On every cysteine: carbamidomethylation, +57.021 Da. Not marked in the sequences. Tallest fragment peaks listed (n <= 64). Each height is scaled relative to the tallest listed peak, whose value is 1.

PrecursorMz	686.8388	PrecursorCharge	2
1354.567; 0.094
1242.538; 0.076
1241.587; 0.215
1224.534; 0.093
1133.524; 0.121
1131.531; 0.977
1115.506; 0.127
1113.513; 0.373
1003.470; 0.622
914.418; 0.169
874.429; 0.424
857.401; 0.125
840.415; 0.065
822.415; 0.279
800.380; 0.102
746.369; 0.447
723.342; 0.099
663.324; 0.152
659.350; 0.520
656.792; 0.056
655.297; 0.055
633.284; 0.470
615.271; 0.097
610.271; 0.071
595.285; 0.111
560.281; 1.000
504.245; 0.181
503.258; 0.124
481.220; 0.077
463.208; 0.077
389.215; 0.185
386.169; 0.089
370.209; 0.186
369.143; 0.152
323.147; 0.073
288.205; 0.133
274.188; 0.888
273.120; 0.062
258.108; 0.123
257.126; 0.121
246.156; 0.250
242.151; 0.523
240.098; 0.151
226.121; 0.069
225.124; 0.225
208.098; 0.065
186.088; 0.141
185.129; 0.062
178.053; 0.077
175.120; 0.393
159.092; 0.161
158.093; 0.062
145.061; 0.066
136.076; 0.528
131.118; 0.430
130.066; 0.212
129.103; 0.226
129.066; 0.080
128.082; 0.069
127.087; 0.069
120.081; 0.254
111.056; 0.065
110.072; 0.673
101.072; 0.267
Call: LQQEQIEDDVR
Estimated probability: 0.99
PTMs: none
Monoisotopic mass: 1371.6630 Da
Mass error: +0.0 ppm
Share of listed intensity explained: 49%
Bonds covered: 9 of 10
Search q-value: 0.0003
Source protein: Protein nucleotidyltransferase YdiU (ydiU, A0A7H8UHZ4)
Residues: 402-412
Species: Enterobacter cloacae
Order not shown by the fragments: L1-Q2
Annotated peaks:
- 101.072: imm(Q)
- 158.093: y1-NH3+
- 175.120: y1+
- 225.124: b2-NH3+
- 240.098: QE-H2O internal
- 242.151: b2+
- 257.126: QQ internal
- 258.108: QE internal
- 274.188: y2+
- 370.209: b3+
- 386.169: QQE internal
- 389.215: y3+
- 504.245: y4+
- 615.271: y5-H2O+
- 633.284: y5+
- 746.369: y6+
- 857.401: y7-NH3+
- 874.429: y7+
- 1003.470: y8+
- 1113.513: y9-H2O+
- 1131.531: y9+
- 1241.587: y10-H2O+

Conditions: Derived from Enterobacter cloacae. Conditions of this sample: strain: ATCC 23355; material: cell lysate; extract: streptavidin enrichment of click-labelled proteins. Protease: trypsin. Spectra were acquired on Q Exactive Plus. Note that fragments of known charge are reported as if singly charged.